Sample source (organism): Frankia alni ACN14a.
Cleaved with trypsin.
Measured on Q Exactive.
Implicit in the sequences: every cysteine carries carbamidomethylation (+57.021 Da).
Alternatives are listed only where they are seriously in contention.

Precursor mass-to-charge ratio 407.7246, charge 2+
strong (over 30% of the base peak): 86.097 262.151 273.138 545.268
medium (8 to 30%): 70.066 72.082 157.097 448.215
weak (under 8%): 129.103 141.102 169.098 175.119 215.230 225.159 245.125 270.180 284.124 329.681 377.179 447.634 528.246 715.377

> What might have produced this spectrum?
VGLPADSR
ID confidence: high

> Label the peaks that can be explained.
70.066 is immonium P, 72.082 is immonium V, 86.097 is immonium L/I, 129.103 is a2, 141.102 is int PA-CO, 157.097 is b2, 169.098 is int PA, 175.119 is y1, 245.125 is y2-NH3, 262.151 is y2, 270.180 is b3, 273.138 is y5^2+, 284.124 is int PAD, 329.681 is y6^2+, 377.179 is y3, 448.215 is y4, 528.246 is y5-NH3, 545.268 is y5, 715.377 is y7

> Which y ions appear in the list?
y1, y2, y3, y4, y5, y6 and y7.

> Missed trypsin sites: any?
It has none.